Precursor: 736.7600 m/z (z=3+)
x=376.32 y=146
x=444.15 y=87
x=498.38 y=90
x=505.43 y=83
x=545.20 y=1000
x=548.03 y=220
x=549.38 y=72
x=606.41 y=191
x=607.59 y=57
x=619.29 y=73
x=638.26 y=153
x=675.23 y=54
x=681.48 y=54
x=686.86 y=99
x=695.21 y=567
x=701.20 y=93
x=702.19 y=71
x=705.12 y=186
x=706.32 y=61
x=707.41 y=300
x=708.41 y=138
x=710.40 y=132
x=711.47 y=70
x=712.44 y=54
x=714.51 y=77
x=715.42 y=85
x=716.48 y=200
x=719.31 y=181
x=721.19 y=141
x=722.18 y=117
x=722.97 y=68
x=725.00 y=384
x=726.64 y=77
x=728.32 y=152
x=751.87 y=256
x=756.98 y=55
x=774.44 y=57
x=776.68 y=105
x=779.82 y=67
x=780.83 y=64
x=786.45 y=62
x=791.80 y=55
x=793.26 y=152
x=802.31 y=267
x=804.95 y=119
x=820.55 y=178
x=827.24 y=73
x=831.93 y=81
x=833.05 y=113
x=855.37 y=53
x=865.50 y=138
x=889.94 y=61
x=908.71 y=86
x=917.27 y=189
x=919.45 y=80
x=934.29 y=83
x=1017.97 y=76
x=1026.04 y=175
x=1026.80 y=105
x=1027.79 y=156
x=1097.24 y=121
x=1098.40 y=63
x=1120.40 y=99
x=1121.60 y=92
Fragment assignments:
y1: 376.32
b3++: 444.15
y2: 505.43
b5++: 545.20
y3: 606.41
y3 iso1: 607.59
b6++: 638.26
b7++: 695.21
y4: 707.41
y4 iso1: 708.41
b8++: 751.87
y5: 820.55
b11++: 917.27
Top candidate: (+229.16)-K(+229.16)WISDWNLTTEK(+229.16)
Confidence: firm
Alternatives: none found
Molecular formula: C94[13C]12H165N20[15N]3O27; Monoisotopic mass: 2207.2559 Da; Precursor error: +1.0 ppm; Intensity explained: 38%; Cleavages seen: 8 of 11; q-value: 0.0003; Species: Homo sapiens; Residues whose order the peaks leave open: K1-I3, S4-D5

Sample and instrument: Sampled organism(s): Homo sapiens. The digesting enzyme was trypsin. The spectra come from Orbitrap Fusion, and fragmentation was by CID. Expect fragment mass errors of up to 0.5 m/z.